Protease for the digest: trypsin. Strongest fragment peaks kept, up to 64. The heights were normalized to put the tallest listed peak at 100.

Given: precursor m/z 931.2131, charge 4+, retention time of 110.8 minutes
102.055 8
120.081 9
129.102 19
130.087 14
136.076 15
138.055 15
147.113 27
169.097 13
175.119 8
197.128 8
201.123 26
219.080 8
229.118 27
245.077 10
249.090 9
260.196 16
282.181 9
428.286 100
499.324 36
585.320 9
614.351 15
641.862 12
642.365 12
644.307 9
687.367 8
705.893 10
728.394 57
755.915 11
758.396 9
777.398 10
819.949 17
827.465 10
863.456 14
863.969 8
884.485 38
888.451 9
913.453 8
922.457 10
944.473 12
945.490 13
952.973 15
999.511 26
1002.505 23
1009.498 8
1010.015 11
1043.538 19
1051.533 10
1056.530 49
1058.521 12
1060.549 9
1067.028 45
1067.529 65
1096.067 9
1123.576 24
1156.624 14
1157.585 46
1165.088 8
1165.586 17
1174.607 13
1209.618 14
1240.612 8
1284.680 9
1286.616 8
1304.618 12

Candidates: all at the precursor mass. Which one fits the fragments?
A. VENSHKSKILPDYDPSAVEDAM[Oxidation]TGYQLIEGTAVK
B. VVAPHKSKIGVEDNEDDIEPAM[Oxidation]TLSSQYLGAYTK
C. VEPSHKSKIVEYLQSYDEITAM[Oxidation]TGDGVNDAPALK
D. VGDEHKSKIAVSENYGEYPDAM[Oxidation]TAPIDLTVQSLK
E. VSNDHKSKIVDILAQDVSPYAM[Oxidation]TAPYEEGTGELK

C. Count of matched b and y ions: 2 for A, 1 for B, 20 for C, 3 for D and 2 for E.

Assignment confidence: confident, 99%
Fragment matches: 147.113 y1 +K, 260.196 y2 +L, 428.286 y4 +PA, 499.324 y5 +A, 614.351 y6 +D, 728.394 y7 +N, 827.465 y8 +V, 884.485 y9 +G, 999.511 y10 +D, 1056.530 y11 +G, 1157.585 y12 +T, 1304.618 y13 +M[Oxidation], 229.118 b2 +VE, 755.915 b13^2, 819.949 b14^2 +Q, 863.456 b15^2 +S, 1002.505 b17^2 +YD, 1067.028 b18^2 +E, 1123.576 b19^2 +I, 1209.618 b21^2 +TA, 129.102 y1-18, 130.087 y1-17, 1240.612 y13-64, 1286.616 y13-18, 644.307 y13-17^2, 1058.521 b18-17^2, 1165.088 b20-18^2, 1165.586 b20-17^2, 201.123 a2, 169.097 int AP, 219.080 int AM[Oxidation], 245.077 int DE, 249.090 int M[Oxidation]T, 282.181 int PAL, 102.055 imm(E), 136.076 imm(Y), 1067.529 b18^2 13C